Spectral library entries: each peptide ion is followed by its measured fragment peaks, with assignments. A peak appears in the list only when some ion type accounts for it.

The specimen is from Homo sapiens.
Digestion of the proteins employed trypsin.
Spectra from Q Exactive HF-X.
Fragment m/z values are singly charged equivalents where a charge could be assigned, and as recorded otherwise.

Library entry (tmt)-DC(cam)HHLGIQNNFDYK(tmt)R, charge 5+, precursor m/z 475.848
- 101.071(1042) = immonium Q
- 110.071(8706) = immonium H
- 120.081(1937) = immonium F
- 136.076(977) = immonium Y
- 158.092(379) = y1-NH3
- 175.119(2700) = y1
- 230.170(2878) = intact tag
- 251.150(583) = int HL
- 266.692(413) = y2++
- 345.197(1130) = b1
- 505.228(866) = b2
- 515.351(541) = y2-NH3
- 614.292(1849) = a3
- 642.287(5957) = b3
- 695.440(5352) = y3
- 751.350(4541) = a4
- 779.345(7534) = b4
- 793.439(698) = y4-NH3
- 810.466(4026) = y4
- 864.434(1321) = a5
- 892.429(2510) = b5
- 949.451(10000) = b6
- 957.535(3303) = y5
- 1034.540(3345) = a7
- 1054.551(872) = y6-NH3
- 1062.535(1862) = b7
- 1071.578(1831) = y6
- 1168.595(1447) = y7-NH3
- 1185.620(2202) = y7
- 1190.594(857) = b8
- 1296.654(904) = y8-NH3
- 1304.638(437) = b9
Confidence in the match: 0.99

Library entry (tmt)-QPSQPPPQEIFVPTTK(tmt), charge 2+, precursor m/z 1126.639
- 101.071(213) = immonium Q
- 195.113(291) = int PP
- 226.119(352) = int QP
- 230.170(3342) = intact tag
- 295.140(447) = int PSQ-H2O
- 313.151(313) = int PSQ
- 323.172(396) = int QPP
- 330.234(2179) = a1
- 355.161(704) = int PQE
- 358.229(7134) = b1
- 376.276(1229) = y1
- 410.203(298) = int PSQP
- 420.224(694) = int QPPP
- 452.214(1036) = int PPQE
- 455.282(320) = b2
- 468.246(458) = int PQEI
- 477.324(984) = y2
- 514.319(348) = a3
- 524.303(227) = b3-H2O
- 542.314(1581) = b3
- 549.267(1685) = int PPPQE
- 565.298(834) = int PPQEI
- 578.372(275) = y3
- 615.315(355) = int PQEIF
- 642.378(2678) = a4
- 652.363(1016) = b4-H2O
- 657.414(309) = y4-H2O
- 662.352(1067) = int PPPQEI
- 670.373(6704) = b4
- 675.425(10000) = y4
- 712.370(987) = int PPQEIF
- 767.426(964) = b5
- 774.493(1378) = y5
- 783.441(339) = y12-NH3++
- 864.480(218) = b6
- 921.562(1305) = y6
- 1034.646(575) = y7
- 1163.692(314) = y8
- 1218.632(831) = b9
- 1331.719(317) = b10
- 1388.799(1075) = y10
- 1478.785(376) = b11
- 1485.853(3704) = y11
- 1577.857(341) = b12
- 1582.906(3967) = y12
- 1895.047(243) = y15
Confidence in the match: 0.99